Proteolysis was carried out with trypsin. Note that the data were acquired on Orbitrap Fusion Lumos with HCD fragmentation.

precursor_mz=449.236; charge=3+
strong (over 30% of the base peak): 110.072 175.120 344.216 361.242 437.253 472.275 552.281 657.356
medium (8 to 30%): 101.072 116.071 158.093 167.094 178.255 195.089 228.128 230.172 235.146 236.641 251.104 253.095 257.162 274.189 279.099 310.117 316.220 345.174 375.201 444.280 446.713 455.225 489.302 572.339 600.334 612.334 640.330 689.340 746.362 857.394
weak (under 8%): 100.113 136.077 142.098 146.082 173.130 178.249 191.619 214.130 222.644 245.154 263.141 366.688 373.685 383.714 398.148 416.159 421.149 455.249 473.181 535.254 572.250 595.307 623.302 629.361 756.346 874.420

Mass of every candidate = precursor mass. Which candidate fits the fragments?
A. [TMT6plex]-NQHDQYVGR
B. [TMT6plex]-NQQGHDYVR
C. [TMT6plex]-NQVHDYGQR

Answer: B, [TMT6plex]-NQQGHDYVR. The b and y ion matches total 4 for A, 14 for B and 4 for C.

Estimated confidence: high
Labelled peaks: 175.120 (y_1) | 274.189 (y_2) | 437.253 (y_3) | 552.281 (y_4) | 689.340 (y_5) | 345.174 (y_5²⁺) | 746.362 (y_6) | 373.685 (y_6²⁺) | 874.420 (y_7) | 344.216 (b_1) | 472.275 (b_2) | 600.334 (b_3) | 657.356 (b_4) | 455.225 (b_6²⁺) | 158.093 (y_1-NH3) | 257.162 (y_2-NH3) | 535.254 (y_4-NH3) | 857.394 (y_7-NH3) | 455.249 (b_2-NH3) | 640.330 (b_4-NH3) | 446.713 (b_6-NH3²⁺) | 316.220 (a_1) | 444.280 (a_2) | 572.339 (a_3) | 629.361 (a_4) | 167.094 (internal GH-CO) | 195.089 (internal GH) | 235.146 (internal YV-CO) | 251.104 (internal DY-CO) | 253.095 (internal HD) | 263.141 (internal YV) | 279.099 (internal DY) | 310.117 (internal GHD) | 416.159 (internal HDY) | 473.181 (internal GHDY) | 101.072 (Q immonium) | 110.072 (H immonium) | 136.077 (Y immonium) | 230.172 (whole tag)